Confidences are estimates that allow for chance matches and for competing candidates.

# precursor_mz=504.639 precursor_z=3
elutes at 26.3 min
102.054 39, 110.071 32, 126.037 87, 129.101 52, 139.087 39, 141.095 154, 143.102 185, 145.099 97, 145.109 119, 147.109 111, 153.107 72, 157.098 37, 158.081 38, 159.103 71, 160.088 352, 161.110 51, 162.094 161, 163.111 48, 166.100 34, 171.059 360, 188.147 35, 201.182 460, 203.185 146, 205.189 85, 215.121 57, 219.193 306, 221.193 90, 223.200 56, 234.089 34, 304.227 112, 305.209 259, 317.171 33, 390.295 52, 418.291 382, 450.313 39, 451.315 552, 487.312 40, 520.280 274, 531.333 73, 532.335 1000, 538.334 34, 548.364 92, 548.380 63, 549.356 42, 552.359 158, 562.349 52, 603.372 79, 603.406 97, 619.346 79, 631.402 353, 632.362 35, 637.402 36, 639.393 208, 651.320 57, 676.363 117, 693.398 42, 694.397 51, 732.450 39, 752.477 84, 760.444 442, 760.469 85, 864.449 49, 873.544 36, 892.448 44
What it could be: {"[iTRAQ8plex]-INVELSTK[iTRAQ8plex]": 0.90}
Mods: an iTRAQ 8-plex tag on the N-terminus and an iTRAQ 8-plex tag on K8
Molecular formula: C53[13C]14H118N16[15N]2O20
Calculated mass: 1510.9180 Da
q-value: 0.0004
Neutral mass: 1510.895 Da
Order not shown by the fragments: none
Assignments: 102.054 (immonium E) | 305.209 (tag ion) | 390.295 (a1) | 418.291 (b1) | 451.315 (y1) | 532.335 (b2) | 552.359 (y2) | 603.406 (a3) | 631.402 (b3) | 639.393 (y3) | 732.450 (a4) | 752.477 (y4) | 760.444 (b4)

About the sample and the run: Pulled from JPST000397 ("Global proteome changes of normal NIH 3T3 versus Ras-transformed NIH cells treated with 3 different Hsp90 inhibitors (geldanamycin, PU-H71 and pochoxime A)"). Organism(s): Mus musculus. The sample: material: cultured fibroblast cells; time: 24 h treatment; medium: DMEM with 10% fetal bovine serum; mixed in run: normal NIH-3T3 and Ras-transformed NIH-3T3 cells treated with vehicle (DMSO), geldanamycin, PU-H71 or pochoxime A. Protease: trypsin. The instrument in this experiment was TripleTOF 5600.